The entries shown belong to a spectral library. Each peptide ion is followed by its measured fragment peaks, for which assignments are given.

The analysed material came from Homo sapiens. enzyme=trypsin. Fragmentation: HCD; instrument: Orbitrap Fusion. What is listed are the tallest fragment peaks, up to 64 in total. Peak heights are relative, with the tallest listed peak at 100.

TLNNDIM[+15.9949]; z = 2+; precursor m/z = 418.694
724.359 [11.7]
650.334 [36.4]
632.324 [2.5]
577.293 [21.8]
559.237 [3.3]
558.251 [15.5] (b5)
541.224 [7.6] (b5-NH3)
540.239 [2.6] (b5-H2O)
535.309 [16.9]
524.200 [3.2]
523.213 [3.2]
506.185 [2.8]
478.191 [3.4]
468.207 [2.6]
457.204 [5.7] (int LNND)
444.207 [2.7] (y4-CH4SO)
443.222 [3.1] (b4)
440.177 [3.1]
436.239 [27.4]
426.197 [3.5] (b4-NH3)
412.181 [3.0]
410.196 [8.8]
394.166 [3.1] (y3)
385.171 [2.6]
383.193 [2.7]
356.160 [2.7]
349.207 [10.6]
345.103 [12.3]
344.119 [35.8] (int NND)
330.165 [8.5] (y3-CH4SO)
329.180 [3.2] (b3)
327.093 [14.6]
310.066 [6.6]
302.114 [4.3]
285.087 [18.8]
279.137 [10.9] (y2)
248.160 [19.9]
233.164 [11.5]
230.149 [6.7]
230.076 [6.5]
229.092 [19.1]
228.134 [6.3]
215.139 [29.7] (b2)
215.102 [3.5]
212.066 [6.6]
202.085 [3.2]
187.144 [100.0] (a2)
187.107 [5.9]
178.227 [3.5]
175.118 [3.4]
173.128 [3.4]
170.060 [67.9]
166.053 [91.6] (y1)
160.075 [3.0]
159.091 [50.5]
159.085 [2.4]
149.026 [5.9]
147.113 [16.8]
136.075 [2.8]
132.081 [11.6]
130.086 [7.7]
130.064 [9.9]
129.102 [14.1]
120.080 [8.4]
Posterior probability: 98%

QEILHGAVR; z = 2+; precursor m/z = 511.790
894.514 [11.9] (y8)
831.440 [1.8] (b8-NH3)
830.453 [1.6] (b8-H2O)
765.472 [59.8] (y7)
748.444 [1.8] (y7-NH3)
732.368 [4.4] (b7-NH3)
731.381 [1.4] (b7-H2O)
661.329 [2.2] (b6-NH3)
652.388 [65.1] (y6)
635.361 [2.5] (y6-NH3)
621.334 [1.2] (b5)
604.305 [6.0] (b5-NH3)
603.323 [2.7] (b5-H2O)
591.361 [1.4]
576.313 [6.7]
575.328 [1.5]
539.304 [100.0] (y5)
522.277 [6.8] (y5-NH3)
503.280 [69.4] (precursor-NH3^2)
502.785 [63.3] (precursor-H2O^2)
493.779 [6.7]
479.271 [1.7]
478.276 [1.7]
466.264 [6.7] (b4-H2O)
447.760 [2.6] (y8^2)
439.253 [2.9] (y8-H2O^2+i)
438.755 [2.6] (y8-H2O^2)
438.270 [2.0]
402.245 [75.2] (y4)
385.219 [3.6] (y4-NH3)
383.239 [5.5] (y7^2)
379.208 [1.7] (int LHGA)
371.192 [14.4] (b3)
365.192 [2.3] (int HGAV)
364.233 [2.5] (int ILH)
354.164 [9.2] (b3-NH3)
353.181 [13.8] (b3-H2O)
345.224 [5.1] (y3)
326.698 [12.3] (y6^2)
326.170 [5.9]
309.179 [3.1]
299.171 [1.4]
274.187 [3.1] (y2)
270.155 [38.9] (y5^2)
266.124 [2.7] (int HGA)
258.108 [23.4] (b2)
257.161 [2.5] (y2-NH3)
251.150 [3.4] (int LH)
241.081 [6.6] (b2-NH3)
240.097 [26.6] (b2-H2O)
230.113 [14.0] (a2)
223.156 [2.6] (int LH-CO)
215.138 [2.0]
213.087 [4.9]
212.103 [13.6]
195.087 [2.3] (int HG)
195.075 [4.9]
178.229 [1.3]
175.119 [16.0] (y1)
158.091 [2.3] (y1-NH3)
129.065 [2.1] (int GA)
129.054 [1.2]
111.043 [1.6]
110.071 [12.4] (imm H)
Posterior probability: 99%